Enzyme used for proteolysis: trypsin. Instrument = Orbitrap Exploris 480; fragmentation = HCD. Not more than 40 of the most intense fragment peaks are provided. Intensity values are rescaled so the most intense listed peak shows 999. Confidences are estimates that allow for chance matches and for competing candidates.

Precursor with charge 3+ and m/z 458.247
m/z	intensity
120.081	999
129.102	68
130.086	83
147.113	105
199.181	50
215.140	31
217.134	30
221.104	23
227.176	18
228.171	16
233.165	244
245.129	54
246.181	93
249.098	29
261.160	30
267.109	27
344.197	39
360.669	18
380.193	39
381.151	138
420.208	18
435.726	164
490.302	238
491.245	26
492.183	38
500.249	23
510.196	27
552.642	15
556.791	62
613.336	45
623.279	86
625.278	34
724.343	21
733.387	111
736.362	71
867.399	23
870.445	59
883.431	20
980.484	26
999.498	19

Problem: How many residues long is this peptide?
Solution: Peptide length = 12 residues.

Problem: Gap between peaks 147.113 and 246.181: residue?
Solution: The peaks are 99.068 apart, matching valine (V) with residue mass 99.068.

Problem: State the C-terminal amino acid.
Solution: Lysine, K.

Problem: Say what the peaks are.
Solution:
ion	m/z
y1	147.113
y2	246.181
y4	490.302
y7	733.387
y8	870.445
y8^2+	435.726
y9	999.498
y9^2+	500.249
y10^2+	556.791
y11^2+	613.336
b2	261.160
b8	883.431
b9	980.484
y1-H2O	129.102
y1-NH3	130.086
y2-H2O	228.171
y9-H2O^2+	491.245
a2	233.165
LI-CO internal	199.181
PF-CO internal	217.134
LI internal	227.176
PF internal	245.129
EH-H2O internal	249.098
EH internal	267.109
PFV internal	344.197
IEH internal	380.193
HGAD internal	381.151
Imm-F	120.081

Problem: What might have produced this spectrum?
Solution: FLIEHGADPFVK [very high]